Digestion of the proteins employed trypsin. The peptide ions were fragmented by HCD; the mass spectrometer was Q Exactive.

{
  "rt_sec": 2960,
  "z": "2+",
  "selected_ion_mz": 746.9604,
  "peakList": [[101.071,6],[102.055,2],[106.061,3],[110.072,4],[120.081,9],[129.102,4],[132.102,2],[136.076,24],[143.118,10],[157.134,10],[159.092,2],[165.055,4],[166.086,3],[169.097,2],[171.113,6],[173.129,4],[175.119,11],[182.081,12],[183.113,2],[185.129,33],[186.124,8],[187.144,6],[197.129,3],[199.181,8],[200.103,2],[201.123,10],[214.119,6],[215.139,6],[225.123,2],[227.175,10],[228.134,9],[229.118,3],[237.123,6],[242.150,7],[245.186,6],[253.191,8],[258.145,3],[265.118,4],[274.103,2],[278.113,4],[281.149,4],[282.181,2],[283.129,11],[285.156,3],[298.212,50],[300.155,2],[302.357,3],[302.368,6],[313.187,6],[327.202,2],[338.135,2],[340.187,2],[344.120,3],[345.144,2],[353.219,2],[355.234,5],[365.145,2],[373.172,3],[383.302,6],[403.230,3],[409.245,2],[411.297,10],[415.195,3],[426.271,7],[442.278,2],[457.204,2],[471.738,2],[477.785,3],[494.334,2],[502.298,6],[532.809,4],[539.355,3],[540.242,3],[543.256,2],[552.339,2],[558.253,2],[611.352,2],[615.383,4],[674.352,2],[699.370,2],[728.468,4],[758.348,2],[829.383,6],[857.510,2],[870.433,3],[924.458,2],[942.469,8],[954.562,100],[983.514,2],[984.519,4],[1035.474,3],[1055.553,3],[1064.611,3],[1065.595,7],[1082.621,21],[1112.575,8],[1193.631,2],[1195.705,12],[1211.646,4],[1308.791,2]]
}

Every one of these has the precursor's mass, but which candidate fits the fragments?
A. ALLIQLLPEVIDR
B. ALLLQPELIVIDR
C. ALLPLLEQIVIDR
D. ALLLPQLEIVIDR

B
The counts of b and y ions that match are 12 for A, 15 for B, 8 for C and 11 for D.

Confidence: fairly confident
Other contenders: AILLQPELIVIDR, doubtful
Marked peaks (first sequence): 175.119 -> y1, 403.230 -> y3, 502.298 -> y4, 615.383 -> y5, 728.468 -> y6, 857.510 -> y7, 954.562 -> y8, 477.785 -> y8++, 1082.621 -> y9, 1195.705 -> y10, 1308.791 -> y11, 185.129 -> b2, 298.212 -> b3, 411.297 -> b4, 539.355 -> b5, 1064.611 -> y9-H2O, 1065.595 -> y9-NH3, 532.809 -> y9-H2O++, 157.134 -> a2, 383.302 -> a4, 199.181 -> internal-LL-CO, 201.123 -> internal-ID-CO, 227.175 -> internal-LL, 229.118 -> internal-ID, 242.150 -> internal-LQ, 340.187 -> internal-PEL, 355.234 -> internal-LLQ, 552.339 -> internal-PELIV, 101.071 -> imm. Q, 102.055 -> imm. E